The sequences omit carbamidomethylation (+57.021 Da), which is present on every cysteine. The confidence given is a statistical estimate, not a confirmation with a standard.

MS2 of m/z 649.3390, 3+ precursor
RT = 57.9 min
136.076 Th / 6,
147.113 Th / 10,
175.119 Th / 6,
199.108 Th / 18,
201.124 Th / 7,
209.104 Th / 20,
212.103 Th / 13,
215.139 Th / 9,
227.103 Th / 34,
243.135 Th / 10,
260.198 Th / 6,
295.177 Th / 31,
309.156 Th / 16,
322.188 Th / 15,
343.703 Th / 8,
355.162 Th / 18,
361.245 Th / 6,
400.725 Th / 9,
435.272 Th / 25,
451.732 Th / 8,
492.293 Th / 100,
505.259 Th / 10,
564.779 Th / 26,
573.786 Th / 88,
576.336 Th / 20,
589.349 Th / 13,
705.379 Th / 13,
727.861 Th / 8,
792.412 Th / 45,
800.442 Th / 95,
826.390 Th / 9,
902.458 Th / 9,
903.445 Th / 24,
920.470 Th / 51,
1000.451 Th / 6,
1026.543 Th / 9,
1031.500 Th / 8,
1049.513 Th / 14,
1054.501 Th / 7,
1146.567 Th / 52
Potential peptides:
#1 HALLGPPNPEQSEGGTTLK, probability 99%
Error: +2.4 ppm; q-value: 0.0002; Protein match: Calcium-transporting ATPase (WBGene00275943, A0A2A6BBJ4); Observed mass: 1944.995 Da
Peak assignments: {"147.113": "y1 +K", "260.198": "y2 +L", "361.245": "y3 +T", "576.336": "y6 +GGT", "705.379": "y7 +E", "792.412": "y8 +S", "920.470": "y9 +Q", "1049.513": "y10 +E", "1146.567": "y11 +P", "573.786": "y11^2+", "727.861": "y14^2+ +PPN", "209.104": "b2 +HA", "322.188": "b3 +L", "435.272": "b4 +L", "492.293": "b5 +G", "589.349": "b6 +P", "295.177": "b6^2+", "343.703": "b7^2+ +P", "800.442": "b8 +N", "400.725": "b8^2+", "1026.543": "b10 +PE", "902.458": "y9-18", "903.445": "y9-17", "451.732": "y9-18^2+", "1031.500": "y10-18", "564.779": "y11-18^2+", "505.259": "b10-17^2+", "199.108": "int. PE-28", "212.103": "int. PN", "215.139": "int. TL", "227.103": "int. PE", "309.156": "int. PPN", "355.162": "int. PEQ"}

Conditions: The study covers Caenorhabditis briggsae and Pristionchus pacificus. Conditions of this sample: material: whole animals (gravid adults); genotype: wild type; treatment: IgG control (rabbit IgG); time: adult; extract: immunoprecipitation. Digestion protease: trypsin. Instrument: Q Exactive Plus (fragmentation by HCD).